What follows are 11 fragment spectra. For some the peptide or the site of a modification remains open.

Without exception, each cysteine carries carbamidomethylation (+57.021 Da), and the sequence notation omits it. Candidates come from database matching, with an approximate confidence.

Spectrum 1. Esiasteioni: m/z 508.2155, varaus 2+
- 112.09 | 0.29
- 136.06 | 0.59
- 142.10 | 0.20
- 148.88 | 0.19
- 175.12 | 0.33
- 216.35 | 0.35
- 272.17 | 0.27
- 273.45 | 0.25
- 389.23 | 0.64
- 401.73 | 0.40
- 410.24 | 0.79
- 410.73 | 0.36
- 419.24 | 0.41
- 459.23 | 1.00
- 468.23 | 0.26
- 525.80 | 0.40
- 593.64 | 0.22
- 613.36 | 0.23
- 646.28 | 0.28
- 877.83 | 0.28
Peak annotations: none made
Best candidate: unknown

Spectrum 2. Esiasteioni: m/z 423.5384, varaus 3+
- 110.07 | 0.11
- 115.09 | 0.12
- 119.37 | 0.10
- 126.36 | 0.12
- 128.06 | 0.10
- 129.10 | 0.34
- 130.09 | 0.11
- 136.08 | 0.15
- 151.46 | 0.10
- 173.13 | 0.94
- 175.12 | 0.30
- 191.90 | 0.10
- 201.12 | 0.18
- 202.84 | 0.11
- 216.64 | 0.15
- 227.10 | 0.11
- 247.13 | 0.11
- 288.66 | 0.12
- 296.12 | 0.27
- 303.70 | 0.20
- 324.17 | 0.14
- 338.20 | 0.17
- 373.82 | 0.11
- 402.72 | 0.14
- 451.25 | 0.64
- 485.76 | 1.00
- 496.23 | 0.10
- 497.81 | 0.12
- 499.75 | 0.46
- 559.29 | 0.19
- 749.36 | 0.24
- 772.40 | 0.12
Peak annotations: 175.12 = y1; 288.66 = y5++; 338.20 = y6++; 402.72 = y7++; 451.25 = y8++; 201.12 = b2; 559.29 = y5-NH3; 485.76 = y9-H3PO4++; 173.13 = a2; 227.10 = internal PE
Best candidate: SIS[+79.9663]PEVSASRR
Est. probability: 99%
Runners-up: none close
Formula: C48H86N17O21P | Source protein: Little elongation complex subunit 1 (ICE1, Q9Y2F5) | Organism: Homo sapiens

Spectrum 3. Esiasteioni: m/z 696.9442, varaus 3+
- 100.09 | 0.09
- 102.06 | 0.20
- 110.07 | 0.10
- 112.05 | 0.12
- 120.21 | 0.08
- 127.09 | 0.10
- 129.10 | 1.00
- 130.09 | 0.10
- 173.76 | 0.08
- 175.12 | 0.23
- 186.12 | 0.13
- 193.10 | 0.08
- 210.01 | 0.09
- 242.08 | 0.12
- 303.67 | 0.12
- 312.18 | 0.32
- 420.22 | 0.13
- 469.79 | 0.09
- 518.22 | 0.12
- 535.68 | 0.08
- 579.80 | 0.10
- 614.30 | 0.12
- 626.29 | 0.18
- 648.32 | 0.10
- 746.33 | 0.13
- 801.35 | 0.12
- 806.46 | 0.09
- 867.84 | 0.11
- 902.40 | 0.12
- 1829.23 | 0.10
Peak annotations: none made
Best candidate: unidentified

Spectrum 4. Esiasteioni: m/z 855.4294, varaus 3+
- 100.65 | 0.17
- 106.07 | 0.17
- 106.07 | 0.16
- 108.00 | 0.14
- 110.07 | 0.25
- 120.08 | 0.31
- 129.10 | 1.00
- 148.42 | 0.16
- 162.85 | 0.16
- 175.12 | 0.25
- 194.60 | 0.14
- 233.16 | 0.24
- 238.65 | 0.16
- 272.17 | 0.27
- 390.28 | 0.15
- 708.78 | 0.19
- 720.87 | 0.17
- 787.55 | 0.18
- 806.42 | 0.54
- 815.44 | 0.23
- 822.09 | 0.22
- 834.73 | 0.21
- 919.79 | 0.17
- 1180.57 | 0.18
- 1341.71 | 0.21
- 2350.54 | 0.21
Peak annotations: none made
Best candidate: unassigned

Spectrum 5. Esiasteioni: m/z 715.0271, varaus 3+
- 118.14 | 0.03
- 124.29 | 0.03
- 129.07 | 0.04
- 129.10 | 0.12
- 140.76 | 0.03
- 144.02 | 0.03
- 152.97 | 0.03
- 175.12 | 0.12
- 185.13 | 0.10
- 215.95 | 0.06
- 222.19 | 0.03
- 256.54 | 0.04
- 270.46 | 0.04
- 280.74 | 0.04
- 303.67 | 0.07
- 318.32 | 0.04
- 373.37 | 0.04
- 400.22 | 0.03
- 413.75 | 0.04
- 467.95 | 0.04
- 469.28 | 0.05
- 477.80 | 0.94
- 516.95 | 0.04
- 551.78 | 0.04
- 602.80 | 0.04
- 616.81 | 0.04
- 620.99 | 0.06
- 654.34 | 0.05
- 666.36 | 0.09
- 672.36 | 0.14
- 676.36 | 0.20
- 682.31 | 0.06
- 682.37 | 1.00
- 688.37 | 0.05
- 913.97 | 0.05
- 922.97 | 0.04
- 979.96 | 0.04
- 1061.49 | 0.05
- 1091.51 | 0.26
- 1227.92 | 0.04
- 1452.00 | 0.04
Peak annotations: none made
Best candidate: unidentified

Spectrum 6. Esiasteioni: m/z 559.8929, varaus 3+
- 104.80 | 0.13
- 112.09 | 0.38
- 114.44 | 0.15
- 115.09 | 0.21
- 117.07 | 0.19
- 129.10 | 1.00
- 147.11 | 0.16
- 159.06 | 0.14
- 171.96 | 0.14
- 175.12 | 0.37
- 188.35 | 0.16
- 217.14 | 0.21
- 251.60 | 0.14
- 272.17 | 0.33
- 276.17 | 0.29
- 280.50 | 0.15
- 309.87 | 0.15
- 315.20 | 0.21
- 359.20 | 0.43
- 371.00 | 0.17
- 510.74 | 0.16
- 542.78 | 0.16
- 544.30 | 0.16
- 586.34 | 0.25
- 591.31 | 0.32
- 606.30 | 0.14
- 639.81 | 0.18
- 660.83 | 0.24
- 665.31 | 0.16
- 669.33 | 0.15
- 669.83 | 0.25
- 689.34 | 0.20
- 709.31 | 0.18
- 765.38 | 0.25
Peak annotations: none made
Best candidate: unknown

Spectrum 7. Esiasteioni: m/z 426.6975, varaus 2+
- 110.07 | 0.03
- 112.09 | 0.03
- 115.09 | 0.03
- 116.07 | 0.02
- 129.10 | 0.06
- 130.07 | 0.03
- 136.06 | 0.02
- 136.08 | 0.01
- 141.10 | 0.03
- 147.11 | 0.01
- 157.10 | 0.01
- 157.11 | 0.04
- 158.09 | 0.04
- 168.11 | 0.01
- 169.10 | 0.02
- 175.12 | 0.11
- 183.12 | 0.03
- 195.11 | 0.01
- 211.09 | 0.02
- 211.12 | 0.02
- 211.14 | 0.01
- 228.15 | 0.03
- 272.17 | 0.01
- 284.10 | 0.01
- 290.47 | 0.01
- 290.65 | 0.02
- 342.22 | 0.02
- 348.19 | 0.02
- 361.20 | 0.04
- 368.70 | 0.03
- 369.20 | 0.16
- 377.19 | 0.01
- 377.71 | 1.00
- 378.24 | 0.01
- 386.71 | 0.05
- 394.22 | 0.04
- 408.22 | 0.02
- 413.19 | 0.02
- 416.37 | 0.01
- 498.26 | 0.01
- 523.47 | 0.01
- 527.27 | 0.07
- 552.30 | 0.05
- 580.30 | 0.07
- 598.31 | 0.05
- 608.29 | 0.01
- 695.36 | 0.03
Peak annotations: none made
Best candidate: none found

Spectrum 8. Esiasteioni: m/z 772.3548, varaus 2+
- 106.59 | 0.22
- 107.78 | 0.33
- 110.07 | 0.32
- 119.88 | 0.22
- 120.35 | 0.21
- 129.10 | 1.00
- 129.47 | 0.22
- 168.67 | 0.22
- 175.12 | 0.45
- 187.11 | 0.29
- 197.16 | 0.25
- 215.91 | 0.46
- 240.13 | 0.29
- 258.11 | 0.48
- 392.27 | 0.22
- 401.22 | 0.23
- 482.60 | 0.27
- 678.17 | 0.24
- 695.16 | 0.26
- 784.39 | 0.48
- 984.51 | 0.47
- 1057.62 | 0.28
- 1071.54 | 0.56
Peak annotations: none made
Best candidate: unidentified

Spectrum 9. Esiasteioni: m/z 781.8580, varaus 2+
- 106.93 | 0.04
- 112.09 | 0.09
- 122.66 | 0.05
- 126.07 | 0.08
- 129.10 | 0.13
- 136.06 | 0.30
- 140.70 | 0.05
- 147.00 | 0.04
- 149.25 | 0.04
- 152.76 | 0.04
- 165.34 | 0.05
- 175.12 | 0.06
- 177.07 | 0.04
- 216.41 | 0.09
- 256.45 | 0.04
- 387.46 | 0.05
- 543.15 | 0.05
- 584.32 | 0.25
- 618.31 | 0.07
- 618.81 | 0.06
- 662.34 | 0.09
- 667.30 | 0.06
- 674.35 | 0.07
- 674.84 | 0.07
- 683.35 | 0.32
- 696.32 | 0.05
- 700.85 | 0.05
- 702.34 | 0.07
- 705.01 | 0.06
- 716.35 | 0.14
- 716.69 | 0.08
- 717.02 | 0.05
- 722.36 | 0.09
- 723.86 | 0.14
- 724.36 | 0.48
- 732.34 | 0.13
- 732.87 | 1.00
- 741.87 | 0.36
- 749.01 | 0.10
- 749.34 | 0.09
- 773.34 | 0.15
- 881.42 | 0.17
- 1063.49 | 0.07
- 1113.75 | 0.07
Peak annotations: none made
Best candidate: unknown

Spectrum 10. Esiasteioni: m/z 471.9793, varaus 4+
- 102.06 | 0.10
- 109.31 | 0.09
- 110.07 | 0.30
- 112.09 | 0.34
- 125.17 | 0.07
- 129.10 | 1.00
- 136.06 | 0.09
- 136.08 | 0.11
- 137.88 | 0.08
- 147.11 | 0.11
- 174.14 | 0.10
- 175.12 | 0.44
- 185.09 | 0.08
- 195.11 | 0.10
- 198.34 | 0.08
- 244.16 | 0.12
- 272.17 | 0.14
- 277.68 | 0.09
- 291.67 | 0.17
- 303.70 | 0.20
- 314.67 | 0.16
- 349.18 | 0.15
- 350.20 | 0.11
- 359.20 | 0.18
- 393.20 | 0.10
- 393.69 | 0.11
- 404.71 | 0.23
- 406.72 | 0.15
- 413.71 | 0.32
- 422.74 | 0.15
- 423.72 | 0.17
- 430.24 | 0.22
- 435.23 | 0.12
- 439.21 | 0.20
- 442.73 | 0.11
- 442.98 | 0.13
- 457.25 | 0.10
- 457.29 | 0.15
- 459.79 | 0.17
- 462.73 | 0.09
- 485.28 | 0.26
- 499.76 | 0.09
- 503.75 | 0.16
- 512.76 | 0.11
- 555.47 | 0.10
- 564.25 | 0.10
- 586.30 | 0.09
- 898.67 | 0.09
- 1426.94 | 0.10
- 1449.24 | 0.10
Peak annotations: none made
Best candidate: unknown

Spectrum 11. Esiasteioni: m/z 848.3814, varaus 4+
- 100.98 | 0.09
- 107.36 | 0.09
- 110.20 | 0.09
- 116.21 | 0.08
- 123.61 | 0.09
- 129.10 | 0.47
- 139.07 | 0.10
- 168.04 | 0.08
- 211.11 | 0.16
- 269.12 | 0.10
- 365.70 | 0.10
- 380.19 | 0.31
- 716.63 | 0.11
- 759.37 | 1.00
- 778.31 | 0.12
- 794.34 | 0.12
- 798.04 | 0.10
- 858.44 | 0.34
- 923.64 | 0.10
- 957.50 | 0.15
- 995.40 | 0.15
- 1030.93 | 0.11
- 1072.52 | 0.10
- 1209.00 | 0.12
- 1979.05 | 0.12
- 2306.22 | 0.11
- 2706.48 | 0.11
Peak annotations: none made
Best candidate: unidentified

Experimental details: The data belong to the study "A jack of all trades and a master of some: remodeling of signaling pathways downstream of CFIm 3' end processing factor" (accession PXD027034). Sample source (organism): Homo sapiens. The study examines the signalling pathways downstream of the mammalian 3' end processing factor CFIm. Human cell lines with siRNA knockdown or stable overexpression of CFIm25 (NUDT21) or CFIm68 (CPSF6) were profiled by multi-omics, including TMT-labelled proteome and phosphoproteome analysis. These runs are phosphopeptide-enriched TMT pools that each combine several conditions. Instrument | Q Exactive HF.